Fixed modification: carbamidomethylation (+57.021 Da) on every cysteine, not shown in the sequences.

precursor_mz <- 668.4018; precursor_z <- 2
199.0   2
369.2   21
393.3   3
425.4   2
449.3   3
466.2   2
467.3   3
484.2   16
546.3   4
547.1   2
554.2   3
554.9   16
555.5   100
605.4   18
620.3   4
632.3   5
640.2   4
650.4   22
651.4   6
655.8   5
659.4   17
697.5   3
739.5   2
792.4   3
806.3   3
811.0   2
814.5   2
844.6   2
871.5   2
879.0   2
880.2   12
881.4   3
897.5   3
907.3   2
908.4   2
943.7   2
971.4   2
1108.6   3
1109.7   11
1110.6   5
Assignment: LIPDSIGK(+4)DIEK(+4), probability 99%
Molecular formula: C59H94[2H]8N14O20
Calculated mass: 1334.7897 Da
Backbone bonds with an ion: 4 of 11
Protein: Small ribosomal subunit protein eS1 (RPS3A, P61247)
Protein positions: 188-199
Residues the ladder does not order: P3-D4, S5-I6, G7-D9, I10-K12
Ion assignments:
199.0   2 "n/a"
369.2   21 "n/a"
393.3   3 "y3"
425.4   2 "n/a"
449.3   3 "y8^2"
466.2   2 "n/a"
467.3   3 "n/a"
484.2   16 "n/a"
546.3   4 "y10-H2O^2"
547.1   2 "n/a"
554.2   3 "n/a"
554.9   16 "n/a"
555.5   100 "y10^2"
605.4   18 "n/a"
620.3   4 "n/a"
632.3   5 "n/a"
640.2   4 "n/a"
650.4   22 "n/a"
651.4   6 "n/a"
655.8   5 "n/a"
659.4   17 "precursor-H2O^2"
697.5   3 "y6"
739.5   2 "n/a"
792.4   3 "y7-H2O"
806.3   3 "n/a"
811.0   2 "n/a"
814.5   2 "n/a"
844.6   2 "n/a"
871.5   2 "n/a"
879.0   2 "n/a"
880.2   12 "n/a"
881.4   3 "n/a"
897.5   3 "y8"
907.3   2 "n/a"
908.4   2 "n/a"
943.7   2 "n/a"
971.4   2 "n/a"
1108.6   3 "n/a"
1109.7   11 "y10"
1110.6   5 "y10 M+1"

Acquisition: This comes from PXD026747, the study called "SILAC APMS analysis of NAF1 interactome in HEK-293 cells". The sample derives from Homo sapiens. Sample conditions: strain: Flp-In T-REx 293; material: cells; time: 3 h induction. Proteins were proteolysed with trypsin. What were the spectra measured on? LTQ Orbitrap Elite. Fragment m/z values are accurate only to about 0.5.